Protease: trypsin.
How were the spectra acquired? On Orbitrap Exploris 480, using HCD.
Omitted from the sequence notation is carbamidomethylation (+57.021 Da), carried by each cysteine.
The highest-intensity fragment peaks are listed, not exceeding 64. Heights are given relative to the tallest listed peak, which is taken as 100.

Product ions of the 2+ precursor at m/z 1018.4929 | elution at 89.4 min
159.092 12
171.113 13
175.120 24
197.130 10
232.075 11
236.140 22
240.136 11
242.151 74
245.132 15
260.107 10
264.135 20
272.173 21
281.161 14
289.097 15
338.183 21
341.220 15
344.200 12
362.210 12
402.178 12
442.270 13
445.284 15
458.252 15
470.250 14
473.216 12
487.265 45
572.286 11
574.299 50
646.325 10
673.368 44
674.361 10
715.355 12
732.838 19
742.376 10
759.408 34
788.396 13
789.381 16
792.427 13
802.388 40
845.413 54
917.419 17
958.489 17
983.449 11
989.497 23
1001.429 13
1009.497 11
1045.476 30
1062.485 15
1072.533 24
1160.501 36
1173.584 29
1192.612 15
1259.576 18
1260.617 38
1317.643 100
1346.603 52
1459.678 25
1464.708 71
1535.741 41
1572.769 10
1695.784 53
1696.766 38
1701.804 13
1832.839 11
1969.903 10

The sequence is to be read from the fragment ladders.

The precursor's neutral mass is 2034.971 Da, given m/z 1018.4929 and charge 2+.

y series, read from the C-terminus, starting from water plus a proton (19.018):
y1 175.120: +156.102 = R
y(n) 487.265: +312.145 = residues not identified by this step
y(n) 574.299: +87.034 = S
y(n) 673.368: +99.069 = V
y(n) 788.396: +115.028 = D
y(n) 845.413: +57.017 = G
y(n) 958.489: +113.076 = L/I
y(n) 1072.533: +114.044 = N
y(n) 1173.584: +101.051 = T
y(n) 1260.617: +87.033 = S
y(n) 1317.643: +57.026 = G
y(n) 1464.708: +147.065 = F
y(n) 1535.741: +71.033 = A
y(n) 1695.784: +160.043 = C(+57.02)
From the final y ion to the whole peptide (MH+): 340.19 = residues not identified by this step

Reading the b ions from the N-terminus, with a proton (1.007) as the start:
b(n) 242.151: +241.144 = maybe L/I + Q; order not shown
b(n) 341.220: +99.069 = V
b(n) 572.286: +231.066 = maybe A + C(+57.02); order not shown

Sequence with mass gaps: [241.144]VCAFGSTNLGDVS[312.145]R. L = Leu or Ile.

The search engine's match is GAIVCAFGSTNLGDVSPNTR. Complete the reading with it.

Gap 241.144 -> GAI (241.143)
Gap 312.145 -> PNT (312.143)
Total: 2034.979 Da calculated, 2034.971 Da from the precursor.

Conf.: almost certain, 99%
Explained peaks:
171.113 LG internal
175.120 y1
232.075 CA internal
242.151 b3
260.107 VC internal
341.220 b4
487.265 y4
572.286 b6
574.299 y5
673.368 y6
788.396 y7
845.413 y8
958.489 y9
1009.497 p-H2O++
1072.533 y10
1173.584 y11
1260.617 y12
1317.643 y13
1346.603 b14-NH3
1464.708 y14
1535.741 y15
1695.784 y16